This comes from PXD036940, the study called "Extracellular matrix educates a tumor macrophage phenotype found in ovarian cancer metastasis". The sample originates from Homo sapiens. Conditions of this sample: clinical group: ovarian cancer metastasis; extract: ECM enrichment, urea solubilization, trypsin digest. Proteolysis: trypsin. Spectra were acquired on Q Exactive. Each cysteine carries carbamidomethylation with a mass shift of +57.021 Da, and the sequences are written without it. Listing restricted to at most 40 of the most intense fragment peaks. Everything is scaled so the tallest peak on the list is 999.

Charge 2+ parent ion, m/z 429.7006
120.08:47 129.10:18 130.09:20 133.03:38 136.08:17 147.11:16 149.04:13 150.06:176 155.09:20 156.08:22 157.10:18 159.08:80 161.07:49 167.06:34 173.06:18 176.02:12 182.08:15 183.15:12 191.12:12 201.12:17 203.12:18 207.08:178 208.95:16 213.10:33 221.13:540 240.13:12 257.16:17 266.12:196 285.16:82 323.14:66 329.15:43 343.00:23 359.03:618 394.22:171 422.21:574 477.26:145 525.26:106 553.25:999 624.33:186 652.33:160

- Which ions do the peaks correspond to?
  150.06 y(1) +M
207.08 y(2) +G
266.12 b(2) +HQ
323.14 b(3) +G
422.21 b(4) +V
553.25 b(5) +M
652.33 b(6) +V
394.22 a(4)
525.26 a(5)
624.33 a(6)
129.10 internal-GV-CO
157.10 internal-GV
285.16 internal-QGV

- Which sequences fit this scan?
  HQGVMVGM (confidence 99%)

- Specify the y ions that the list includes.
  y1 and y2.

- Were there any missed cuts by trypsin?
  Count: 0.

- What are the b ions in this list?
  b2, b3, b4, b5 and b6.

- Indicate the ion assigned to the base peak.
  The peak at m/z 553.25 belongs to b(5), i.e. the first 5 residues (HQGVM), charge 1+.